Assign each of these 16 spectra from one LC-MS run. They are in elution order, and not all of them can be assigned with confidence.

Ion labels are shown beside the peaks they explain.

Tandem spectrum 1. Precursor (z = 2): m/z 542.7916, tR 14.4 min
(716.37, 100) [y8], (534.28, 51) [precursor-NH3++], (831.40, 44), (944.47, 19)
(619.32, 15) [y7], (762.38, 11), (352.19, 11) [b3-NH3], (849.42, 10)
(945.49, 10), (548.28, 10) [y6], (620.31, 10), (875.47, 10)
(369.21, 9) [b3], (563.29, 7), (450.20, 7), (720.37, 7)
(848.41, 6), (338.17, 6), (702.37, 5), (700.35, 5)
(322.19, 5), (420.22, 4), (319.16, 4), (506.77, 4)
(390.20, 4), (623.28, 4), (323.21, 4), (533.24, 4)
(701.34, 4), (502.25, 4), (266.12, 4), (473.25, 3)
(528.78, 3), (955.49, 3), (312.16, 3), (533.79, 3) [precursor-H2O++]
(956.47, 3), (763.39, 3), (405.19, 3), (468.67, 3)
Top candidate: [+27.9949]-NLIPAAAGSSR, doubtful, 20% / AHIAQLC[+71.0371]EK with an M+1 precursor, doubtful, 10%

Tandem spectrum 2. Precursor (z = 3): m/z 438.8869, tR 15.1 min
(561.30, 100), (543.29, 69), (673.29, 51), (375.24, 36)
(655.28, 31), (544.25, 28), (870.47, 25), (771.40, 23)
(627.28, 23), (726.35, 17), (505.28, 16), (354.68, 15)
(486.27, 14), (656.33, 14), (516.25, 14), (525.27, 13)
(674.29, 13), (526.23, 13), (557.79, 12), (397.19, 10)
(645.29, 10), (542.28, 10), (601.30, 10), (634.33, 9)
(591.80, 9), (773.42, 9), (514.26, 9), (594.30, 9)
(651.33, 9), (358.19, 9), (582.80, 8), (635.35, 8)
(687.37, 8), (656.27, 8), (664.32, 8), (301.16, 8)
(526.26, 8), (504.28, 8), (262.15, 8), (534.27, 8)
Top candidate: no reliable match

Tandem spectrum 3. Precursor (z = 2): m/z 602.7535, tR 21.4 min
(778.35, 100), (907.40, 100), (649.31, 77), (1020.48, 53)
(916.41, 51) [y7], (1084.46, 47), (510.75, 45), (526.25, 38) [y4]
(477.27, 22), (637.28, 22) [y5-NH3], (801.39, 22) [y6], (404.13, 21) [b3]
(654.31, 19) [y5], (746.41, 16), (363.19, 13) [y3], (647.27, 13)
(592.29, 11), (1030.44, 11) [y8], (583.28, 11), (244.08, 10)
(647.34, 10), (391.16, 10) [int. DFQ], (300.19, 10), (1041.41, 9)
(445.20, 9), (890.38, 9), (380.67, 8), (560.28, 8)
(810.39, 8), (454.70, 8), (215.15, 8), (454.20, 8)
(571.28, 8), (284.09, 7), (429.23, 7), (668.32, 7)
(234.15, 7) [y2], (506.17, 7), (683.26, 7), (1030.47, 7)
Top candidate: C[+71.0371]NDFQYESK, confident, 99%
Explained intensity: 25%
Protein's organism: Homo sapiens
Peptide ends: one end was not made by the enzyme
Residues the ladder does not order: S8-K9

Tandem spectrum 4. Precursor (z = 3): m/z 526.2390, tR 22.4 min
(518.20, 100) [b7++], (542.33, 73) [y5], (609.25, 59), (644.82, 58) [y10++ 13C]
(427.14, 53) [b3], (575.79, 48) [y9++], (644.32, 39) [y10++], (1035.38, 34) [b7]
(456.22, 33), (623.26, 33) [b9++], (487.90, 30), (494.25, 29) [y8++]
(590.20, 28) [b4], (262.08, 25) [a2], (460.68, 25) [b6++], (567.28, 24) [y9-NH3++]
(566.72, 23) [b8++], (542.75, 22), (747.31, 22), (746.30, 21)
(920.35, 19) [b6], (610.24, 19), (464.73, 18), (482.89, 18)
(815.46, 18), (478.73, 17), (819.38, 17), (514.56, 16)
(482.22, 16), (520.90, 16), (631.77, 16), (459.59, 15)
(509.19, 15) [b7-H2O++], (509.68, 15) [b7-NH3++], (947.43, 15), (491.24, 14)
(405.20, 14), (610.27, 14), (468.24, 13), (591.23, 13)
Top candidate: DC[+71.0371]HYC[+71.0371]RDPLQGK, confident, 99%
Explained intensity: 59%
Protein's organism: Homo sapiens
Peptide ends: one end was not made by the enzyme
Residues the ladder does not order: D1-C2, C5-R6, Q10-K12

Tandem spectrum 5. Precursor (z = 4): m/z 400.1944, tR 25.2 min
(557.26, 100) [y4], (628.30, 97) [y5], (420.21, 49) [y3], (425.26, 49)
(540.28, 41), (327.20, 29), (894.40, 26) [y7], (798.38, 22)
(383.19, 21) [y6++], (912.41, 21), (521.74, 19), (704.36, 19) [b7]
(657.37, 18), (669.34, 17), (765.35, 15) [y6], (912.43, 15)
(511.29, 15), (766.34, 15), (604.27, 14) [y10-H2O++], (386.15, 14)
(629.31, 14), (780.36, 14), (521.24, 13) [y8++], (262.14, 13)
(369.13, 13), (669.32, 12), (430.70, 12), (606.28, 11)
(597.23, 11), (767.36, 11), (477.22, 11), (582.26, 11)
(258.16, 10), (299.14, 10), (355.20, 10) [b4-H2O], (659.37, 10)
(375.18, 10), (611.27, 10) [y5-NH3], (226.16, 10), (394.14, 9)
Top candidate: TGTIT[-18.0106]TFEHAHNMR, doubtful, 25% / TGTITT[-18.0106]FEHAHNMR, doubtful, 25% / T[-18.0106]GTITTFEHAHNMR, doubtful, 20% / TGT[-18.0106]ITTFEHAHNMR, doubtful, 15%
Protein's organism: Homo sapiens

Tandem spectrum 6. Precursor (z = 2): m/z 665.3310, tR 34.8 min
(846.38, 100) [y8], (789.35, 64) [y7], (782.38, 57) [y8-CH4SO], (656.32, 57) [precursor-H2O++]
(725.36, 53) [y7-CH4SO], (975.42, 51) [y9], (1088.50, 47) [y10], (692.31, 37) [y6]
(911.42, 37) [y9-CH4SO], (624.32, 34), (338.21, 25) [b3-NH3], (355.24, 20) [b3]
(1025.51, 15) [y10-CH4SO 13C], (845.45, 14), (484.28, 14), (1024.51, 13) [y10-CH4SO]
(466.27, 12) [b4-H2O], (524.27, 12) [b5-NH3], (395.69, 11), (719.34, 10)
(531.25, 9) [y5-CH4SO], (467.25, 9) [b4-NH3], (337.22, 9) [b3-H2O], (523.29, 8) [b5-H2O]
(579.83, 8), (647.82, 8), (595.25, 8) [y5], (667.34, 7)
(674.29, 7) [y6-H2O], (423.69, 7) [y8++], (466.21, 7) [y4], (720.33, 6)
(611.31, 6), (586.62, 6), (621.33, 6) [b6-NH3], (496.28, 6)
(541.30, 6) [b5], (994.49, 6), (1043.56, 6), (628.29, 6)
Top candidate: QLLEGPPESM[+15.9949]GR, confident, 99%
Explained intensity: 82%
Protein's organism: Homo sapiens
Peptide ends: one end was not made by the enzyme
Residues the ladder does not order: Q1-L2, S9-R12

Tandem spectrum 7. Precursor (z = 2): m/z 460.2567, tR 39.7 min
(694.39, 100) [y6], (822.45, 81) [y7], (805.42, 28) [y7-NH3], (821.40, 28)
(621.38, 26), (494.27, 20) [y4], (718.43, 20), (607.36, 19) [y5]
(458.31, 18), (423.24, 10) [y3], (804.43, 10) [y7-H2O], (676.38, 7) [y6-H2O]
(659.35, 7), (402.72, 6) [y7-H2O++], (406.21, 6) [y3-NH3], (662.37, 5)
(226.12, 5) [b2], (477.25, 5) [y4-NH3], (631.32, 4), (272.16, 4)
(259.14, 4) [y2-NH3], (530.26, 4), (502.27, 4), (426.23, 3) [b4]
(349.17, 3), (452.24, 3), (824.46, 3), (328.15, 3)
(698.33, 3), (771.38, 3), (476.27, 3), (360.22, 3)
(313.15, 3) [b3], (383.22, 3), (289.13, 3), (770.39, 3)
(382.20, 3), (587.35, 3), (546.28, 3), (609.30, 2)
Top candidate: PQSLAFTR, confident, 99%
Explained intensity: 65%
Protein's organism: Homo sapiens
Peptide ends: one end was not made by the enzyme
Residues the ladder does not order: F6-R8

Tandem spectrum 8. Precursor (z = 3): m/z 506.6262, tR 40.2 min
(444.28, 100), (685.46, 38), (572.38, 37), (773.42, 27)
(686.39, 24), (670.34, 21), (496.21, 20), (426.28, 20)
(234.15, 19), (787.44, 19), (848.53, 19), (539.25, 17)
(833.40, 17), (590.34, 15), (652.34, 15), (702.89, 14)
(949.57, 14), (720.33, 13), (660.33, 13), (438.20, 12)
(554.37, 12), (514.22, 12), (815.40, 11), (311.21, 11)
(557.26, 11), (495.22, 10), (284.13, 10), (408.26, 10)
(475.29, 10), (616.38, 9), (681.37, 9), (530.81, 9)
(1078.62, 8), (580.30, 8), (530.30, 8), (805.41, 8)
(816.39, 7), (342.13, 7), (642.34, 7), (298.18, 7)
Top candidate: no peptide assigned

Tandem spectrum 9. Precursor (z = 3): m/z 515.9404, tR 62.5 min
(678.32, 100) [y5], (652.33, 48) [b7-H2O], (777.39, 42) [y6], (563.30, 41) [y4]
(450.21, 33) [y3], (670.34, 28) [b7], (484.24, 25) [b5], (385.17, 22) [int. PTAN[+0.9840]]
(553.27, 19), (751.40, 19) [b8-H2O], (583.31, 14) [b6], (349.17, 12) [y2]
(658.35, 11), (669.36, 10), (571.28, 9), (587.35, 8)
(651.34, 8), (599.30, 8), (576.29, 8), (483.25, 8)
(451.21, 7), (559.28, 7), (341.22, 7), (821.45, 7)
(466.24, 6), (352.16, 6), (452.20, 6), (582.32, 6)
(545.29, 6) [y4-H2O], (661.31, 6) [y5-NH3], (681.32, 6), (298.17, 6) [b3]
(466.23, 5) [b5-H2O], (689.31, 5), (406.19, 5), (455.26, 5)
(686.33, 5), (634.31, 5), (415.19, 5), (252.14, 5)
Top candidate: VPTAN[+0.9840]VSVVDLTC[+71.0371]R, fairly confident, 95%
Explained intensity: 69%
Protein's organism: Homo sapiens
Residues the ladder does not order: V1-T3, A4-N5, C13-R14

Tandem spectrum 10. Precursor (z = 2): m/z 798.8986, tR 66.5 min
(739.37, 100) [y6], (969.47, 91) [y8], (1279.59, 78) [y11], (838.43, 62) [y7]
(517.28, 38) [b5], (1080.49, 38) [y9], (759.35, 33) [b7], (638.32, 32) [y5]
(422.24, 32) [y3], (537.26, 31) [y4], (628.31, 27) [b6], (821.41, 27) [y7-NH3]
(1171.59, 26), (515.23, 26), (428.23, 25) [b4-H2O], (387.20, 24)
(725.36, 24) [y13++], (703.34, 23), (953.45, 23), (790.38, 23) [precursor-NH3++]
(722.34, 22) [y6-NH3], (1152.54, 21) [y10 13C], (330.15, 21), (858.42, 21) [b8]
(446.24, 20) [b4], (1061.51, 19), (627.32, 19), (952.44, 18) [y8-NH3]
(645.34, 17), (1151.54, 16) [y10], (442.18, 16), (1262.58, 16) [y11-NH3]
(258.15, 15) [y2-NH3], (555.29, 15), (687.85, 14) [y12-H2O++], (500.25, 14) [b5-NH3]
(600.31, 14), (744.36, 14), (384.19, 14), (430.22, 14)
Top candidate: FGIQAQ[-17.0265]MVTTDFQK, leaning, 75%

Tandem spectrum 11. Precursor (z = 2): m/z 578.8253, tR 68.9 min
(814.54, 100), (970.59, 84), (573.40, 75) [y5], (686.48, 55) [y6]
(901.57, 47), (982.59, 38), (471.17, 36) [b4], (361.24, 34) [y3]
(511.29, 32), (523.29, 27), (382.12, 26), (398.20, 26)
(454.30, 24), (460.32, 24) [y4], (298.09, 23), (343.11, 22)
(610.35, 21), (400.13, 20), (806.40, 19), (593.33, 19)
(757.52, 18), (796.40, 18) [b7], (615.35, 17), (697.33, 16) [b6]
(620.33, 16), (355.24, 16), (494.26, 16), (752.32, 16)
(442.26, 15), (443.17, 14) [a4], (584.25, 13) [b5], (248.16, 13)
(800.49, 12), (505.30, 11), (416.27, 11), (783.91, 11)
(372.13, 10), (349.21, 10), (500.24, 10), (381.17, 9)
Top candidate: DHMSLIVTIK, tentative, 50%

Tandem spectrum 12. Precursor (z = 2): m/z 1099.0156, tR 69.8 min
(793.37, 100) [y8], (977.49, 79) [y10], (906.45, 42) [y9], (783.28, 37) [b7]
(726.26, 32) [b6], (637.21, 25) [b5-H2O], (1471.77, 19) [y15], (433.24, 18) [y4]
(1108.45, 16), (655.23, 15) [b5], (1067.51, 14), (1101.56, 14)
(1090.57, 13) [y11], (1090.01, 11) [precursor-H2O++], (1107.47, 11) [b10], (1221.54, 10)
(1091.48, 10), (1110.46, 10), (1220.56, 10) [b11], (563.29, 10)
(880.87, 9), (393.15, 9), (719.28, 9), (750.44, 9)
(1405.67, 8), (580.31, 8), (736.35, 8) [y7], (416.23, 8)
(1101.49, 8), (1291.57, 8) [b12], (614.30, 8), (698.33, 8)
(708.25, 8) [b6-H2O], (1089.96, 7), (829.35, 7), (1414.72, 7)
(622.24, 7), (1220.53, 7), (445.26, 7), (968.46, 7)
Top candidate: [+27.9949]-SFC[+71.0371]SMAGPNLIAIGSSESAQK, doubtful, 30%

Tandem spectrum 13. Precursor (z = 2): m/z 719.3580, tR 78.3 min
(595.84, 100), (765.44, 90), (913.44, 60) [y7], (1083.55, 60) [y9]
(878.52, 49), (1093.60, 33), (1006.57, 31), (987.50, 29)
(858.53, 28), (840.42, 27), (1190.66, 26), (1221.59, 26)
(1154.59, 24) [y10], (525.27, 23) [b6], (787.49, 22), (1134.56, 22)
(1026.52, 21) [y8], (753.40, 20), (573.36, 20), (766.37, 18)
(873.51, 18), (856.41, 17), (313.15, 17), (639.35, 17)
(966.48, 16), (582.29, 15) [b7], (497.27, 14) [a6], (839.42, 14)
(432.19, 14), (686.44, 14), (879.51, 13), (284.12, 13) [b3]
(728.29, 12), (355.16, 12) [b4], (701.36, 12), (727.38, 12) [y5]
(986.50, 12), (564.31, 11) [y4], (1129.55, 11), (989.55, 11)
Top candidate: GPEAGLGEYLFER, confident, 99%
Explained intensity: 26%
Protein's organism: Homo sapiens
Peptide ends: one end was not made by the enzyme
Residues the ladder does not order: G1-E3, L10-R13

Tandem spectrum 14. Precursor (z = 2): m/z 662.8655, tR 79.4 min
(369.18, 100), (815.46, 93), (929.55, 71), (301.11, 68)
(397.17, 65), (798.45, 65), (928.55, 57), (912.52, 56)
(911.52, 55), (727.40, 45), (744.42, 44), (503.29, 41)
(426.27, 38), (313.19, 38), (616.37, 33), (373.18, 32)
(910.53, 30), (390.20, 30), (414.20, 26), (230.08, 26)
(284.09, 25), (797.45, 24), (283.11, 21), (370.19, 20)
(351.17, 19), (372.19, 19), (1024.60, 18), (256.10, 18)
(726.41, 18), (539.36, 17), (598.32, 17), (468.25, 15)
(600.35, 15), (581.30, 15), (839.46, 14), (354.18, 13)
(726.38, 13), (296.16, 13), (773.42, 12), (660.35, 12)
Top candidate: none found

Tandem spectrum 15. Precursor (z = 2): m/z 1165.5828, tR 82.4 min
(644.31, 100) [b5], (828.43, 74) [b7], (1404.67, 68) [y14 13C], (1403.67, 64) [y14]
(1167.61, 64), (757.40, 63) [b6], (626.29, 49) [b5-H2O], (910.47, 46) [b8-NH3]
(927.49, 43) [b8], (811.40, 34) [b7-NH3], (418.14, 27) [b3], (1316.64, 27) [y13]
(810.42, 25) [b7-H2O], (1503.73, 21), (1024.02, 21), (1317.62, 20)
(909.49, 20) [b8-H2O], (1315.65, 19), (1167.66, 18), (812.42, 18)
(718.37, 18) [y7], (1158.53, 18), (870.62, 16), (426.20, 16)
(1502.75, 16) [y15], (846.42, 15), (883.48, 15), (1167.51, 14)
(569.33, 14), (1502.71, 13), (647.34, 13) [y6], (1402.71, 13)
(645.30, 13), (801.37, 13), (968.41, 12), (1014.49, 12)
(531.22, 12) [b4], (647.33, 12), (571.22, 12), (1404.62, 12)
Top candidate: ENC[+71.0371]LILAVSPAN[+0.9840]SDLANSDALK, leaning, 75%

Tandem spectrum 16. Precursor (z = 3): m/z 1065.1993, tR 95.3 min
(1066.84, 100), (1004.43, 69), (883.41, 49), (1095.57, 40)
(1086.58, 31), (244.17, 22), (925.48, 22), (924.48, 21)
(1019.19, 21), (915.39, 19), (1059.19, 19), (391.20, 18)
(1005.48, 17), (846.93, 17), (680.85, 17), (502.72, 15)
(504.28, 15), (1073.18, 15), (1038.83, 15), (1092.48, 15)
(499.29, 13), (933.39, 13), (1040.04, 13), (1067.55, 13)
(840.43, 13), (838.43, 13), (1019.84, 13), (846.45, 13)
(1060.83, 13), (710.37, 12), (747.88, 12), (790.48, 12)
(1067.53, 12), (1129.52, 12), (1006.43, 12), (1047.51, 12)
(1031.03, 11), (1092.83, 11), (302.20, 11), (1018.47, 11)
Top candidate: none found

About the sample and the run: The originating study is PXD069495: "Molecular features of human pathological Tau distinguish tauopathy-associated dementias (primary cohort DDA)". The material is from Homo sapiens. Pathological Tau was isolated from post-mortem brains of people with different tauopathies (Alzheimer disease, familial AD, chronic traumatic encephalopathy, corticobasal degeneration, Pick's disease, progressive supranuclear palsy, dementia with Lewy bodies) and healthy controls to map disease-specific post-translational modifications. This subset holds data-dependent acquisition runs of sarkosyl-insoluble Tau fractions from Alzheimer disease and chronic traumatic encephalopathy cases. Sample details: material: cerebral cortex; clinical group: Alzheimer disease; extract: sarkosyl-insoluble fraction. Digestion protease: trypsin. The experiment used timsTOF Pro as its mass spectrometer.